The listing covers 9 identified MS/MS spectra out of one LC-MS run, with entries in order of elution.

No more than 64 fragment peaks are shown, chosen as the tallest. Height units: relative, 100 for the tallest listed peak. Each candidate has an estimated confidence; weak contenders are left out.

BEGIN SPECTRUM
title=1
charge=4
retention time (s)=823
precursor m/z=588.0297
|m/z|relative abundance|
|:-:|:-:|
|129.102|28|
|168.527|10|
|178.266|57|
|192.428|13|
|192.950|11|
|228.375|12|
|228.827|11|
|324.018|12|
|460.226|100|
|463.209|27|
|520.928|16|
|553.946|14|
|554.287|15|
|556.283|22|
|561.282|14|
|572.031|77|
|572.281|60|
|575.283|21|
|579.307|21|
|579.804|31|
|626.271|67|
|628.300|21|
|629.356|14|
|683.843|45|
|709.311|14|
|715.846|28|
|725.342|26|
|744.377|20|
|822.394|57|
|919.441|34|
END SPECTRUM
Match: RPM[Oxidation]GQM[Oxidation]RPDNSKPPVYGAC[Carbamidomethyl]R - strong, 90%
Peak assignments:
460.23	y8++
463.21	y4
572.03	prec-CH4SO++++
572.28	prec-CH4SO++++ 13C
575.28	b15+++
626.27	y5
725.34	y6
822.39	y7
919.44	y8

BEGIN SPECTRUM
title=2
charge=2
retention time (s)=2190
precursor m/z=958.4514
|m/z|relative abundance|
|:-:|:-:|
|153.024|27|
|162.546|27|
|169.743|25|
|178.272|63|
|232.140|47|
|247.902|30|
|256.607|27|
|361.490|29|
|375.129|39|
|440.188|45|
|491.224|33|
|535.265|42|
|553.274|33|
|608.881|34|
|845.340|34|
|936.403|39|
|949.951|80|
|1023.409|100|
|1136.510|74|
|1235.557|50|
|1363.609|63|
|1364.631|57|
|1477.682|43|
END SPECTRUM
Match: GGSHTIQVISGC[Carbamidomethyl]EVGSDGR - strong, 90%
Peak assignments:
232.14	y2
440.19	b5
491.22	y5
535.27	b6-H2O
553.27	b6
949.95	prec-NH3++
1023.41	y10
1136.51	y11
1235.56	y12
1363.61	y13

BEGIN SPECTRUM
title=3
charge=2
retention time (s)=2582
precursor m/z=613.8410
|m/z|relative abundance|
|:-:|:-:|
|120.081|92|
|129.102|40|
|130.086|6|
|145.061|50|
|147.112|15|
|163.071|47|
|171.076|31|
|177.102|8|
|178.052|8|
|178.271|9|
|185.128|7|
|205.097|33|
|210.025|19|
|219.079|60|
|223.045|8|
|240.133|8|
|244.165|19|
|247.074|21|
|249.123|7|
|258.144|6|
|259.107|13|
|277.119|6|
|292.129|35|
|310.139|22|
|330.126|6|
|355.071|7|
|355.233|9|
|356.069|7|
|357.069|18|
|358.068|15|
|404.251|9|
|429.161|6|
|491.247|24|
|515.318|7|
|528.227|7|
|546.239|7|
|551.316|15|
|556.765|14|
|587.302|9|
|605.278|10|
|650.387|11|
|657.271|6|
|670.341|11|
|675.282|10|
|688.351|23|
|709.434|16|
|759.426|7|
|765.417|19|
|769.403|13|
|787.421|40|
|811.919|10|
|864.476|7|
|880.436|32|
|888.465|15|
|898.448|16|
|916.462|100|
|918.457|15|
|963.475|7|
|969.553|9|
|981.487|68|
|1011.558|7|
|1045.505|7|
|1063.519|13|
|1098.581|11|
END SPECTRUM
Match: KSFTFTPSALK - strong, 90%
Peak assignments:
120.08	imm F
129.10	y1-H2O
130.09	y1-NH3
147.11	y1
515.32	y5
864.48	y8
1011.56	y9
1098.58	y10
Apparently also in the isolation window: DMTDDVFKEK, 2+, precursor 614.28. Ions: b2 247.07, y3 404.25, y4 551.32, y5 650.39, y6 765.42, y7 880.44, y8 981.49

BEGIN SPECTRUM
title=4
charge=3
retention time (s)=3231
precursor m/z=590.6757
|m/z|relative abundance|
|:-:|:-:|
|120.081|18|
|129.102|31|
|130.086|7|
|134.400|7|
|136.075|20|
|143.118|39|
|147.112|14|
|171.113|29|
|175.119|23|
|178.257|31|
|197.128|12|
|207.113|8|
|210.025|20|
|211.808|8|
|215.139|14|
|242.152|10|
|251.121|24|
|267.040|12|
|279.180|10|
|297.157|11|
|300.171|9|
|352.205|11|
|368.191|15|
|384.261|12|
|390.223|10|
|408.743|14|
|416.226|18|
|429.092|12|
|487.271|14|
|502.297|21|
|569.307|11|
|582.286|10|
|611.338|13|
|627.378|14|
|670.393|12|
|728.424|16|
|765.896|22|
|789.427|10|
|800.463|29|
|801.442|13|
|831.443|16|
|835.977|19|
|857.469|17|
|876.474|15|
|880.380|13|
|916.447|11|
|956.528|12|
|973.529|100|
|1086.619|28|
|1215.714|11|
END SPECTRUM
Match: VAGSVAAKLPSSSLLVDR - strong, 90%
Peak assignments:
143.12	a2
171.11	b2
175.12	y1
242.15	internal-VAA
297.16	b4-H2O
384.26	internal-AAKL
487.27	y9++
502.30	y4
569.31	b13-H2O++
670.39	y13-NH3++
728.42	y14++
800.46	y16++
835.98	y17++
876.47	y8
973.53	y9
1086.62	y10

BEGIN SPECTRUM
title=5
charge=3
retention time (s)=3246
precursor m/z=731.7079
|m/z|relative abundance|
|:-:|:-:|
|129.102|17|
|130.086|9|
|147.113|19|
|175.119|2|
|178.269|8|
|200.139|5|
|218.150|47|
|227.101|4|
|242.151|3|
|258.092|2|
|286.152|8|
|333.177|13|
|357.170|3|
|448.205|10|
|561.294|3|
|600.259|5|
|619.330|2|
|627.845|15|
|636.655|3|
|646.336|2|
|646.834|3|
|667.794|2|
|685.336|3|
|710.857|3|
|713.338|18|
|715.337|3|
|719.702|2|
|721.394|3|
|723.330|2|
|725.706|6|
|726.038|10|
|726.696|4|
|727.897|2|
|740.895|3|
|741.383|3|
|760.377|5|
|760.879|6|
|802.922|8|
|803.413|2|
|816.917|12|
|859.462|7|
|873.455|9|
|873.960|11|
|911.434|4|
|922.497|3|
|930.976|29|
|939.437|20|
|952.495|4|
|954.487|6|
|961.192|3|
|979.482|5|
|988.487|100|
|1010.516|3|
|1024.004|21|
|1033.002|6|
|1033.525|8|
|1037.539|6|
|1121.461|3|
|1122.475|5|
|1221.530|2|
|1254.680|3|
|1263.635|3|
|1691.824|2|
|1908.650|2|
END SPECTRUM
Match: [Acetyl]-SRPC[Carbamidomethyl]GLPEPVRNNLIDDAK - very strong, 99%
Peak assignments:
129.10	y1-H2O
130.09	y1-NH3
147.11	y1
200.14	y2-H2O
218.15	y2
227.10	internal-PE
258.09	internal-PC[Carbamidomethyl]
286.15	b2
333.18	y3
357.17	b6++
448.21	y4
561.29	y5
600.26	b5
619.33	y11-NH3++
627.85	y11++
646.34	b11++
646.83	b11++ 13C
713.34	b6
725.71	prec-H2O+++
726.04	prec-NH3+++
740.90	y13++
760.38	b13++
760.88	b13++ 13C
816.92	b14++
873.46	b15++
873.96	b15++ 13C
930.98	b16++
939.44	b8
954.49	y17++
979.48	b17-H2O++
988.49	b17++
1024.00	b18++
1254.68	y11

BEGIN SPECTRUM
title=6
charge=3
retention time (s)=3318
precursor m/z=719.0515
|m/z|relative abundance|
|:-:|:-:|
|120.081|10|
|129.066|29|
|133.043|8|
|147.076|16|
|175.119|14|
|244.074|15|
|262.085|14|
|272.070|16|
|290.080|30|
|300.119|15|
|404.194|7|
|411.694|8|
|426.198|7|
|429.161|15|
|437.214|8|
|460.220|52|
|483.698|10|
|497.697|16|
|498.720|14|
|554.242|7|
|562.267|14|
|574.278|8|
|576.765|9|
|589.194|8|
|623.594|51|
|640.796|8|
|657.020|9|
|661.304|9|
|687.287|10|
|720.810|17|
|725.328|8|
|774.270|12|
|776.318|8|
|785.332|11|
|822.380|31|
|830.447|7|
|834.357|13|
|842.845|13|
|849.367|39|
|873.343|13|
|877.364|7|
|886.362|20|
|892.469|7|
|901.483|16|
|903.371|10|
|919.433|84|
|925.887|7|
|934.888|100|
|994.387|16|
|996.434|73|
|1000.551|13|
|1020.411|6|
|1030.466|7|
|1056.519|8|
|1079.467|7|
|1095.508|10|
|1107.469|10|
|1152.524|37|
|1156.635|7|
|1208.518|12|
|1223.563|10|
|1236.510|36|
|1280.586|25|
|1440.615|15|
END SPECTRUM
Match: SVGKANEELAGVVAEVQKNGR - strong, 90%
Peak assignments:
175.12	y1
657.02	y19+++
830.45	y7
892.47	y17++
901.48	y8
1000.55	y9
1156.64	y11
Apparently also in the isolation window: EC[Carbamidomethyl]PSDEC[Carbamidomethyl]GAGVFMGSHFDR, 3+, precursor 719.95. Ions: b2 290.08, y3 437.21, b5 589.19, y5 661.30, y7 849.37, y8 996.43, y9 1095.51, y10 1152.52, y11 1223.56, y12 1280.59, y13 1440.62

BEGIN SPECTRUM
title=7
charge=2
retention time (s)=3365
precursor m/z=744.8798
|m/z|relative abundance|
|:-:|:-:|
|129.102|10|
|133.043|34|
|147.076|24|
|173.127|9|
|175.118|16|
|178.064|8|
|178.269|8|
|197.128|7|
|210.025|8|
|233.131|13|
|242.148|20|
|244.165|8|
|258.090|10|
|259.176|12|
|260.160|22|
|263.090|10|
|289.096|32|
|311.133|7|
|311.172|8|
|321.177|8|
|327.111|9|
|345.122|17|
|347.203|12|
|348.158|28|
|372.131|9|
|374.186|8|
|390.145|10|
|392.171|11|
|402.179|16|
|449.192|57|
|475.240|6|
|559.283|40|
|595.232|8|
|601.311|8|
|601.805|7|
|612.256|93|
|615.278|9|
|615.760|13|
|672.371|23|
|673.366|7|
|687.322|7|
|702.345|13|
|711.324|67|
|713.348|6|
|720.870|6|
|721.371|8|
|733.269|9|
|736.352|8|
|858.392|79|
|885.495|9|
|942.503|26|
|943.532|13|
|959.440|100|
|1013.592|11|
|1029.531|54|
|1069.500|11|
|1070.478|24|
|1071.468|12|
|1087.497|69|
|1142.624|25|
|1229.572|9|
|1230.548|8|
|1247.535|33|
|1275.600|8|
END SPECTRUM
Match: C[Carbamidomethyl]PSMGAEKVGLVLQ - strong, 90%
Peak assignments:
133.04	a1
147.08	y1
242.15	y2-H2O
258.09	b2
260.16	y2
327.11	b3-H2O
345.12	b3
733.27	b7
1013.59	y10
Apparently also in the isolation window: SIM[Oxidation]ISGNVLPDATR, 2+, precursor 745.38. Ions: y1 175.12, y3 347.20, b3 348.16, y5 559.28, y6 672.37, y9 942.50, y10 1029.53

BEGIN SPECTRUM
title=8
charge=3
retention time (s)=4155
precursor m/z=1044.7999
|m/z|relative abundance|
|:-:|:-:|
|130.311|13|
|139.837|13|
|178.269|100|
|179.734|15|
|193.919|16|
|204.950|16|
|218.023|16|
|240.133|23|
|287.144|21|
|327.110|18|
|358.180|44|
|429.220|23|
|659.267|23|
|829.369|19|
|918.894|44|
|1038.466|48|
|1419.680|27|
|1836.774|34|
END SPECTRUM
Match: [Acetyl]-MLAADDIGEVPAAPC[Carbamidomethyl]C[Carbamidomethyl]PESGDETKNTDVK - strong, 90%
Peak assignments:
240.13	internal-PAA
287.14	b2
358.18	b3
429.22	b4
659.27	b6
829.37	b8
918.89	y16++
1038.47	y19++
1419.68	y13
1836.77	y16

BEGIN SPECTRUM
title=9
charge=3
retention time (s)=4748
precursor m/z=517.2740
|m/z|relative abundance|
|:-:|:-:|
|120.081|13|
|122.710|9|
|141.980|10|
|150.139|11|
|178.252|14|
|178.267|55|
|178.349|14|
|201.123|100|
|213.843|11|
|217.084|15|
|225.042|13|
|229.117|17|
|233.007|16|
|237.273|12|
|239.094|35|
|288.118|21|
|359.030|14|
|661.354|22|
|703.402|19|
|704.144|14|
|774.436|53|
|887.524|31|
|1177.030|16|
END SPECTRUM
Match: DLTDAFLAEVEKAK - strong, 90%
Peak assignments:
120.08	imm F
201.12	a2
217.08	internal-TD
229.12	b2
288.12	internal-TDA
661.35	y12++
703.40	y6
774.44	y7
887.52	y8

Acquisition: The material is from Mus musculus. Sample conditions: material: liver; time: adult; extract: 80S ribosome (monosome) proteins. Digestion of the proteins employed trypsin. The measurements used Orbitrap Fusion Lumos as the mass spectrometer and HCD for fragmentation.